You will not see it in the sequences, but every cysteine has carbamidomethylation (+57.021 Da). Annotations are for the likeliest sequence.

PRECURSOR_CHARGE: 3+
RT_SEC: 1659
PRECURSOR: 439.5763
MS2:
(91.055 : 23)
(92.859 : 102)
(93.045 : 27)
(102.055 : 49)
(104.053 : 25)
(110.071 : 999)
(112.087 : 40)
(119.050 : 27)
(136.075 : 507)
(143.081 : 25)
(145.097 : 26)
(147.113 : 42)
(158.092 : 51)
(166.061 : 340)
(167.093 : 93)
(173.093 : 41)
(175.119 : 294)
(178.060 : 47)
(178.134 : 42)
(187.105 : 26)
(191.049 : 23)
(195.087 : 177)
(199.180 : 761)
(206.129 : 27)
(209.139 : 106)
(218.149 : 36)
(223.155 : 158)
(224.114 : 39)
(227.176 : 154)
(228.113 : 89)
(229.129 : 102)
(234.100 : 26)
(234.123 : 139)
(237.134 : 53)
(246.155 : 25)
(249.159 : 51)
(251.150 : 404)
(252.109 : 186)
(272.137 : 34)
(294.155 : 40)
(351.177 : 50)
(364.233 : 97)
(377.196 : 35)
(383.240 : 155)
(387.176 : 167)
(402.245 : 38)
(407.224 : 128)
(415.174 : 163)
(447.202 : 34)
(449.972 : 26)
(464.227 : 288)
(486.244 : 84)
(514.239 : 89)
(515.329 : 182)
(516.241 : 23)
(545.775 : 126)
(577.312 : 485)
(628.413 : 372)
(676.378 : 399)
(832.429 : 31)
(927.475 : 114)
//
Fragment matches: 175.119 y1, 246.155 y2, 377.196 y3, 464.227 y4, 577.312 y5, 676.378 y6, 407.224 y7++, 927.475 y9, 545.775 y10++, 227.176 b2, 158.092 y1-NH3, 229.129 y2-NH3, 447.202 y4-NH3, 199.180 a2, 167.093 int GH-CO, 195.087 int GH, 209.139 int HV-CO, 237.134 int HV, 252.109 int GGH, 294.155 int GHV, 351.177 int GGHV, 415.174 int YGGH, 104.053 immonium M, 110.071 immonium H, 112.087 immonium R-NH3, 136.075 immonium Y
Leading candidate: IIYGGHVISMAR, high, 99%
Molecular formula: C59H97N17O15S
Monoisotopic mass: 1315.7071 Da
Share of listed intensity explained: 64%
Bonds covered: 9 of 11
From protein: Mesaconyl-CoA hydratase (LMG27198_19960, A0A9W6GU99)
Location: 249-260
Neutral mass: 1315.707 Da
Residues the ladder does not order: none

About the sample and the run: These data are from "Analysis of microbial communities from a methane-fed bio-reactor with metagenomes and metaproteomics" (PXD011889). Microbial communities from a methane-fed bioreactor using selenate as the electron acceptor were studied to link community members to methane oxidation and selenate reduction. Metagenomes from biological replicates served as the protein database for metaproteomic detection of expressed proteins. Urea lysis with sonication, reduction/alkylation, two-step trypsin digestion, high-pH reverse-phase fractionation pooled into four fractions; nanoLC (EASY-nLC 1000) C18 gradient, NSI, Q Exactive Plus data-dependent MS/MS (top 20). Sample conditions: organism: bioreactor microbial community (Methylocystis, Pseudoxanthomonas, Meiothermus); treatment: methane with selenate as electron acceptor. The peptides result from digestion with trypsin. Fragmentation was carried out by HCD, with Q Exactive Plus as the instrument.